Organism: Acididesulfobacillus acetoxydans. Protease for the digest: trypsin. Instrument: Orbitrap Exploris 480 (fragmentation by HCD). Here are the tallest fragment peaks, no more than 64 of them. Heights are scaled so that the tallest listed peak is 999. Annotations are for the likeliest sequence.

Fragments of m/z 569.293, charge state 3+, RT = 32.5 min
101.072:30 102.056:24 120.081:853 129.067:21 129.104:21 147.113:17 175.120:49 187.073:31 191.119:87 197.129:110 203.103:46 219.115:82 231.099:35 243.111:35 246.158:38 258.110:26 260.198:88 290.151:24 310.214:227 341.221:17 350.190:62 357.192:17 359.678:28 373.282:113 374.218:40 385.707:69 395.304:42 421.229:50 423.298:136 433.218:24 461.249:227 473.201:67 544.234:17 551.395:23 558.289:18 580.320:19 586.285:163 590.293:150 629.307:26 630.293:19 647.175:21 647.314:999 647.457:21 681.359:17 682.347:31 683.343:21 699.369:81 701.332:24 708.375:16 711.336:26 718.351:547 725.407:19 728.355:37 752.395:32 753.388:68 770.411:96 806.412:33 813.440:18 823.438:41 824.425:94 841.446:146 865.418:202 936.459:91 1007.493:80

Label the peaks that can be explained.
imm Q 101.072 | imm E 102.056 | imm F 120.081 | int(AG) 129.067 | y1 175.120 | int(GE) 187.073 | int(AF-28) 191.119 | a2 203.103 | int(AF) 219.115 | b2 231.099 | int(QN) 243.111 | y2 246.158 | int(EQ) 258.110 | int(AAF) 290.151 | int(NLL) 341.221 | y3-17 357.192 | y7(2+) 359.678 | y3 374.218 | y8(2+) 433.218 | y4 461.249 | b4 473.201 | a5 558.289 | b5 586.285 | y5 590.293 | y6-18 629.307 | y6-17 630.293 | y6 647.314 | b6-18 681.359 | b6-17 682.347 | b6 699.369 | y7-17 701.332 | y7 718.351 | b7-18 752.395 | b7-17 753.388 | b7 770.411 | b8-18 823.438 | b8-17 824.425 | b8 841.446 | y8 865.418 | y9 936.459 | y10 1007.493

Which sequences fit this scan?
  TEQNLLAAFAGESQAR [confident, 99%]

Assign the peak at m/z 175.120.
m/z 175.120 corresponds to y1, i.e. the last residue (R), charge 1+.

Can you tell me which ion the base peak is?
Assignment for m/z 647.314: y6, i.e. the last 6 residues (GESQAR), charge 1+.